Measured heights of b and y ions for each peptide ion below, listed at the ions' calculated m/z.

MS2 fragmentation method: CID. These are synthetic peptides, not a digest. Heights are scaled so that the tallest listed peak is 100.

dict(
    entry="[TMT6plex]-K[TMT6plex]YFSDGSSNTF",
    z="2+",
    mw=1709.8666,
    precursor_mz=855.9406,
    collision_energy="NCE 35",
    mass_to_charge=[550.313, 578.824, 587.428, 612.262, 622.340, 665.856, 722.877, 727.289, 750.491, 773.401, 814.321, 897.560, 961.390, 984.592, 1099.619, 1124.453, 1156.640, 1243.672, 1330.704, 1444.747],
    intensity=[100, 4, 7, 3, 7, 6, 33, 2, 9, 37, 7, 6, 1, 5, 23, 2, 4, 3, 2, 1],
    assignment=["b5 2+", "b6 2+", "b1", "y6", "b7 2+", "b8 2+", "b9 2+", "y7", "b2", "b10 2+", "y8", "b3", "y9", "b4", "b5", "y10", "b6", "b7", "b8", "b9"]
)

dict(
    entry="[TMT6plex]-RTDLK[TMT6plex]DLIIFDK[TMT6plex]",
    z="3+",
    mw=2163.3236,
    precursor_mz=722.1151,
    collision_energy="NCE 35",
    mass_to_charge=[376.231, 376.276, 386.271, 489.315, 491.303, 536.848, 546.829, 594.361, 602.346, 638.371, 650.903, 707.445, 751.455, 763.987, 782.000, 839.513, 864.539, 895.035, 977.623, 1092.650, 1187.715],
    intensity=[6, 88, 6, 3, 16, 16, 12, 19, 56, 47, 56, 59, 50, 41, 66, 3, 22, 78, 100, 6, 9],
    assignment=["y4 2+", "y1", "b1", "y6 2+", "y2", "b5 2+", "y7 2+", "b6 2+", "b3", "y3", "b7 2+", "b8 2+", "y4", "b9 2+", "y9 2+", "y10 2+", "y5", "b11 2+", "y6", "y7", "b6"]
)

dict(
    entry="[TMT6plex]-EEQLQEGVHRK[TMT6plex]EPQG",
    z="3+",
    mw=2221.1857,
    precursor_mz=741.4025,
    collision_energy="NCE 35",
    mass_to_charge=[301.151, 359.213, 430.193, 472.280, 488.255, 540.809, 590.343, 616.314, 618.854, 640.328, 683.375, 718.378, 729.398, 747.405, 787.451, 803.947, 857.457, 867.976, 897.007, 932.497, 943.552, 961.528, 986.499, 1043.521, 1080.611, 1142.589, 1236.701, 1279.648],
    intensity=[7, 12, 1, 5, 15, 8, 4, 18, 100, 11, 11, 14, 19, 1, 14, 11, 16, 25, 4, 30, 5, 22, 41, 10, 7, 11, 4, 3],
    assignment=["y3", "b1", "y4", "y6 2+", "b2", "y7 2+", "y8 2+", "b3", "y9 2+", "b9 2+", "y10 2+", "b10 2+", "b4", "y11 2+", "y5", "y12 2+", "b5", "y13 2+", "b11 2+", "y14 2+", "y6", "b12 2+", "b6", "b7", "y7", "b8", "y9", "b9"]
)

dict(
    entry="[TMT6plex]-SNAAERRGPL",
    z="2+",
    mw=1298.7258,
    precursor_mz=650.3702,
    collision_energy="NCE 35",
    mass_to_charge=[229.155, 286.176, 317.202, 429.735, 431.245, 435.251, 442.277, 492.273, 502.282, 507.786, 536.296, 573.319, 584.823, 598.378, 702.362, 727.421, 798.458, 858.463, 869.495, 983.538, 1014.564],
    intensity=[2, 2, 5, 2, 6, 2, 16, 2, 7, 34, 14, 21, 20, 82, 100, 1, 2, 11, 4, 2, 1],
    assignment=["y2", "y3", "b1", "b6 2+", "b2", "y8 2+", "y4", "y9 2+", "b3", "b7 2+", "b8 2+", "b4", "b9 2+", "y5", "b5", "y6", "y7", "b6", "y8", "y9", "b7"]
)

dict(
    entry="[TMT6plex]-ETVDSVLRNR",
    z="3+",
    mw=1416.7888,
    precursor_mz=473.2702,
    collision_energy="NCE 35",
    mass_to_charge=[175.119, 279.677, 289.162, 359.213, 372.727, 430.241, 445.263, 460.260, 530.299, 558.347, 559.329, 565.324, 622.346, 674.356, 744.448, 761.388, 860.456],
    intensity=[3, 1, 2, 2, 100, 2, 2, 3, 4, 2, 4, 3, 11, 39, 1, 4, 2],
    assignment=["y1", "y4 2+", "y2", "b1", "y6 2+", "y7 2+", "y3", "b2", "y9 2+", "y4", "b3", "b8 2+", "b9 2+", "b4", "y6", "b5", "b6"]
)

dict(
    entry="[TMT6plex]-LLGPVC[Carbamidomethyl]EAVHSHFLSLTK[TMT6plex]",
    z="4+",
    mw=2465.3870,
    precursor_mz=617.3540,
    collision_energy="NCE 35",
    mass_to_charge=[239.165, 295.707, 343.254, 376.276, 387.899, 395.765, 456.338, 469.300, 477.323, 490.287, 510.608, 513.360, 533.302, 537.829, 559.631, 581.345, 586.645, 590.407, 597.326, 626.336, 649.875, 652.019, 653.363, 664.031, 677.440, 696.879, 697.713, 699.409, 708.721, 709.481, 734.927, 765.408, 790.524, 799.449, 838.943, 869.512, 879.464, 895.485, 937.592, 939.001, 995.543, 998.554, 1069.591, 1168.660],
    intensity=[2, 3, 1, 29, 2, 2, 2, 2, 74, 1, 36, 16, 1, 2, 100, 7, 6, 25, 88, 30, 9, 3, 10, 8, 56, 5, 15, 7, 3, 17, 7, 45, 14, 9, 28, 1, 4, 13, 2, 7, 2, 2, 2, 2],
    assignment=["y2 2+", "y3 2+", "b1", "y1", "y8 3+", "y5 2+", "b2", "y6 2+", "y2", "y11 3+", "b12 3+", "b3", "y12 3+", "y7 2+", "b13 3+", "y8 2+", "y13 3+", "y3", "b14 3+", "b15 3+", "y9 2+", "y15 3+", "b10 2+", "b16 3+", "y4", "b11 2+", "b17 3+", "y10 2+", "y17 3+", "b5", "y11 2+", "b12 2+", "y5", "y12 2+", "b13 2+", "b6", "y13 2+", "b14 2+", "y6", "b15 2+", "b16 2+", "b7", "b8", "b9"]
)

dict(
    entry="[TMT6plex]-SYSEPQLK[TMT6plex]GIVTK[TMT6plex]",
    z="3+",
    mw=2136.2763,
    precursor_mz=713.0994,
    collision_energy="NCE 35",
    mass_to_charge=[288.700, 317.202, 376.276, 477.323, 480.266, 552.381, 567.298, 576.392, 608.923, 672.953, 689.476, 696.340, 721.479, 724.911, 746.497, 781.453, 786.000, 793.393, 829.516, 830.987, 881.511, 911.048, 921.452, 1034.536, 1103.755, 1216.839, 1391.793],
    intensity=[2, 6, 11, 21, 7, 14, 9, 25, 15, 3, 7, 100, 69, 26, 36, 39, 7, 1, 15, 17, 10, 22, 9, 6, 5, 2, 1],
    assignment=["y3 2+", "b1", "y1", "y2", "b2", "y6 2+", "b3", "y3", "y7 2+", "y8 2+", "y4", "b4", "y9 2+", "b9 2+", "y5", "b10 2+", "y10 2+", "b5", "y11 2+", "b11 2+", "b12 2+", "y12 2+", "b6", "b7", "y6", "y7", "b8"]
)

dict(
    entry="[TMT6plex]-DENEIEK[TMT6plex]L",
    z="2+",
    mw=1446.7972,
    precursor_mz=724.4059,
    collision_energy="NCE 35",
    mass_to_charge=[345.197, 474.240, 489.360, 552.311, 588.283, 618.402, 658.859, 717.325, 731.486, 830.409, 860.529, 959.452, 974.572, 1103.615],
    intensity=[21, 20, 39, 2, 21, 22, 100, 24, 18, 19, 10, 34, 22, 19],
    assignment=["b1", "b2", "y2", "y7 2+", "b3", "y3", "b7 2+", "b4", "y4", "b5", "y5", "b6", "y6", "y7"]
)

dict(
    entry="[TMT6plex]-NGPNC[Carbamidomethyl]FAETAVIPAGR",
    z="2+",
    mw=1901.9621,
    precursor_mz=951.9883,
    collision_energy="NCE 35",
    mass_to_charge=[344.213, 400.230, 401.235, 498.287, 513.314, 612.383, 683.420, 703.348, 751.875, 772.361, 780.385, 784.468, 913.510, 919.429, 984.547, 990.466, 1119.509, 1131.616, 1220.557, 1291.646, 1390.662, 1405.689, 1502.742, 1503.746, 1559.763, 1671.836, 1728.858],
    intensity=[8, 42, 11, 1, 15, 13, 10, 1, 4, 11, 4, 32, 13, 100, 14, 12, 23, 12, 7, 22, 32, 2, 11, 50, 19, 1, 7],
    assignment=["b1", "y4", "b2", "b3", "y5", "y6", "y7", "y13 2+", "y14 2+", "b5", "y15 2+", "y8", "y9", "b6", "y10", "b7", "b8", "y11", "b9", "y12", "b11", "y13", "y14", "b12", "y15", "b14", "b15"]
)

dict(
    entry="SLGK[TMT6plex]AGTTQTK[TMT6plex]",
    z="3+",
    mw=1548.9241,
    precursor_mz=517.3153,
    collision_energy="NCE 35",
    mass_to_charge=[201.123, 303.195, 343.724, 353.718, 376.276, 404.242, 422.758, 432.753, 468.272, 473.282, 477.323, 537.311, 587.835, 605.382, 615.403, 646.901, 675.411, 686.440, 706.430, 743.461, 807.477, 844.509, 864.499, 945.557],
    intensity=[3, 3, 7, 20, 53, 17, 13, 10, 13, 23, 100, 33, 20, 47, 13, 3, 23, 13, 33, 10, 7, 17, 7, 3],
    assignment=["b2", "y3 2+", "b5 2+", "y4 2+", "y1", "y5 2+", "b7 2+", "y6 2+", "y7 2+", "b8 2+", "y2", "b9 2+", "b10 2+", "y3", "b4", "y8 2+", "y9 2+", "b5", "y4", "b6", "y5", "b7", "y6", "b8"]
)